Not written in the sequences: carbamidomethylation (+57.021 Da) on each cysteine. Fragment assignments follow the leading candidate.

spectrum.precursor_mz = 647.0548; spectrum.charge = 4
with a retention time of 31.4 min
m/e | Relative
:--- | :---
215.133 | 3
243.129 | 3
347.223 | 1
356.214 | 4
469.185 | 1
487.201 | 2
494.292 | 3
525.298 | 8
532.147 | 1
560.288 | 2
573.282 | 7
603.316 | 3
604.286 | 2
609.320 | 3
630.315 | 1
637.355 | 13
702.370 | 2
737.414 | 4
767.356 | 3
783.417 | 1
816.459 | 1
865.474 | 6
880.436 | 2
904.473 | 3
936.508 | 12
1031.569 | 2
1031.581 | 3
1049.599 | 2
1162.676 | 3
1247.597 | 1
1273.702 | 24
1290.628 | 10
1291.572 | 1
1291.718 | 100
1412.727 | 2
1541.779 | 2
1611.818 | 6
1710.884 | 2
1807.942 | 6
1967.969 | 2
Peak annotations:
y5 573.282
y7 +PI 783.417
y11(2+) 560.288
y14 +GVH 1412.727
y16 +AQ 1611.818
y17 +V 1710.884
y18 +P 1807.942
y18(2+) 904.473
y18(3+) 603.316
y19 +C 1967.969
b4 487.201
b4-18 469.185
Suggested sequence: EVEEMCPVAQGVHHGAAPIPEEAK 90%
Mods: only the fixed ones; Molecular formula: C110H173N31O37S2; Explained intensity: 14%; Bond coverage: 9 of 23; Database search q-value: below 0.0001; Residues the ladder does not order: E1-E4, A9-Q10, G11-H13, H14-A17, P18-I19, P20-K24

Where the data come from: Cleaved with trypsin.